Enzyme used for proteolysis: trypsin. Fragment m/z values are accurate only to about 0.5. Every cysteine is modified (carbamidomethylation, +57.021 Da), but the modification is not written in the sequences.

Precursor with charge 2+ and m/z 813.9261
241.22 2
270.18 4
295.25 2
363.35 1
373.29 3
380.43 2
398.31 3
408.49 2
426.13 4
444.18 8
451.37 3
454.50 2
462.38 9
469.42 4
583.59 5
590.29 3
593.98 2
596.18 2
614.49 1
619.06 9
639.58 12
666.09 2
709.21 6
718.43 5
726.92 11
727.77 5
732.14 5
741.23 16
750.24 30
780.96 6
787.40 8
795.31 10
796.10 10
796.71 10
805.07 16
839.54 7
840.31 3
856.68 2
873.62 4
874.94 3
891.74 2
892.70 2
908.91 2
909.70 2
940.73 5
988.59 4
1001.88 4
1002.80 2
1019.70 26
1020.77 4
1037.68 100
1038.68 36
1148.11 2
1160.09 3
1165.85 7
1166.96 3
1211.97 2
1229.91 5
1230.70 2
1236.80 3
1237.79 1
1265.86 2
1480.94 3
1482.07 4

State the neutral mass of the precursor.
1625.838 Da, which is the difference m/z − 1.00728 multiplied by 2.

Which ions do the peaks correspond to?
b4-H2O = 373.29, y4 = 398.31, y5-H2O = 451.37, b5 = 462.38, y5 = 469.42, y12 2+ = 583.59, y13 2+ = 619.06, y7 = 639.58, y15 2+ = 726.92, b16 2+ = 741.23, parent-H2O 2+ = 805.07, y9 = 839.54, y10 = 940.73, b10 = 988.59, y11-H2O = 1019.70, y11 = 1037.68, y11 iso1 = 1038.68, y12 = 1165.85, y12 iso1 = 1166.96, b13 = 1229.91, y13 = 1236.80, y13 iso1 = 1237.79, b16 = 1480.94

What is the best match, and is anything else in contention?
#1 SSSEAKPTSLGLAGGHK, probability 99%

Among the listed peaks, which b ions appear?
b5, b10, b13 and b16.

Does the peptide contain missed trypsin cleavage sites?
Missed cleavages: none.

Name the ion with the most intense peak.
That peak, m/z 1037.68, is y11: the last 11 residues (PTSLGLAGGHK), charge 1+.

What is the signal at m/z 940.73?
The signal at m/z 940.73 corresponds to y10, namely the last 10 residues (TSLGLAGGHK), charge 1+.